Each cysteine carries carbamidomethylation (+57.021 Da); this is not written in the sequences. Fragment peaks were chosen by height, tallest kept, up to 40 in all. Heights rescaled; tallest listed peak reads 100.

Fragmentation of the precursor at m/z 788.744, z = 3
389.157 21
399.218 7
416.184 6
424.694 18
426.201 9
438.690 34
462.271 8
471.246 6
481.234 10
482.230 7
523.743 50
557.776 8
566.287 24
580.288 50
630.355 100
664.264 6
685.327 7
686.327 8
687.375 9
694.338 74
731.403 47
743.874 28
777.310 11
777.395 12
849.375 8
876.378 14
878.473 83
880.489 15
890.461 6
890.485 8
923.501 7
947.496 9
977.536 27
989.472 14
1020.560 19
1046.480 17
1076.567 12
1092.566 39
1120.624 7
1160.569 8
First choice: HMQHENVIGLLDVFTPASSLR
Confidence: 99%
Modified residues: none; Formula: C104H166N30O31S; Share of listed intensity explained: 73%; Cleavages seen: 11 of 20; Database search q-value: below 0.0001; From protein: Mitogen-activated protein kinase 13 (MAPK13, O15264); Protein positions: 78-98; Species: Homo sapiens; Order not shown by the fragments: H1-N6, P16-A17, S18-R21
Annotated peaks: 389.157 = b6^2, 438.690 = b7^2, 462.271 = y4, 523.743 = b9^2, 580.288 = b10^2, 630.355 = y6, 685.327 = b12-18^2, 694.338 = b12^2, 731.403 = y7, 743.874 = b13^2, 777.310 = b6, 876.378 = b7, 878.473 = y8, 977.536 = y9, 989.472 = b8, 1046.480 = b9, 1092.566 = y10

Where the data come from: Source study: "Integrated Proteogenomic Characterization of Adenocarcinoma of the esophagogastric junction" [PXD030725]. Derived from Homo sapiens. Sample conditions: material: esophagogastric junction tissue. Protein digestion was performed with trypsin. Acquisition instrument: autoflex.